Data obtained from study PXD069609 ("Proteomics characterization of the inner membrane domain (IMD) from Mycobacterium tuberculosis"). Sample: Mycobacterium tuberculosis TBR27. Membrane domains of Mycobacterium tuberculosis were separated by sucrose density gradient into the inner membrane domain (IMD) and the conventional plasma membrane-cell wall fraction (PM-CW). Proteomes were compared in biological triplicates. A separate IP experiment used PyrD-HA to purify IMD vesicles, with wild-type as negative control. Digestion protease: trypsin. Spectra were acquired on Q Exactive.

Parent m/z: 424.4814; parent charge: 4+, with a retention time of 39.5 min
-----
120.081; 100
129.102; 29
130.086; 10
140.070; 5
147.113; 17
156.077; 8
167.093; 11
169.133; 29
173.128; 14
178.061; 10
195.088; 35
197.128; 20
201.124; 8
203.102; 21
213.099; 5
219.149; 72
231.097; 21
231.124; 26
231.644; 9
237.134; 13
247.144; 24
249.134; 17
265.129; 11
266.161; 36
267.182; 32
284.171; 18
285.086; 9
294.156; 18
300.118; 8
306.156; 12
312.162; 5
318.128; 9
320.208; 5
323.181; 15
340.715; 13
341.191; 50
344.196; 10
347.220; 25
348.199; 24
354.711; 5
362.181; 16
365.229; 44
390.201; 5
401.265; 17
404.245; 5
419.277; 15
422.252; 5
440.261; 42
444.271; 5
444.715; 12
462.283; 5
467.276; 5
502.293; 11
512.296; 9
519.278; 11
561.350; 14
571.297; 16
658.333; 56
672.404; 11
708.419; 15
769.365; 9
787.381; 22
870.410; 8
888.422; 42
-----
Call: KHVPVFVTESMVGHK (99%)
Precursor error: -0.5 ppm
Explained intensity: 80%
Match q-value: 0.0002
Organism: Mycobacterium tuberculosis
Neutral mass: 1693.896 Da
Residues whose order the peaks leave open: K1-H2
Labelled peaks: immonium F 120.08; internal-VF-CO 219.15; y6 658.33; y3 341.19; b3 365.23; y8 888.42; y4 440.26; b2 266.16; internal-GH 195.09; y1-H2O 129.10; internal-VP-CO 169.13; b3-H2O 347.22; b3-NH3 348.20; internal-VF 247.14; y7 787.38; internal-TE 231.10; internal-TE-CO 203.10; internal-VP 197.13; internal-VGH 294.16; y2 284.17; b2-NH3 249.13; y1 147.11; y5 571.30; b6 708.42; y3-H2O 323.18; b5 561.35; internal-VT-CO 173.13; internal-HV 237.13; y8++ 444.72; internal-GH-CO 167.09; y1-NH3 130.09; internal-PVF 344.20; y7-H2O 769.37; b4++ 231.64; internal-TES 318.13; internal-VT 201.12; y8-H2O 870.41; internal-TES-H2O 300.12; b7++ 404.25; b4 462.28; y4-H2O 422.25; b4-H2O 444.27; b6++ 354.71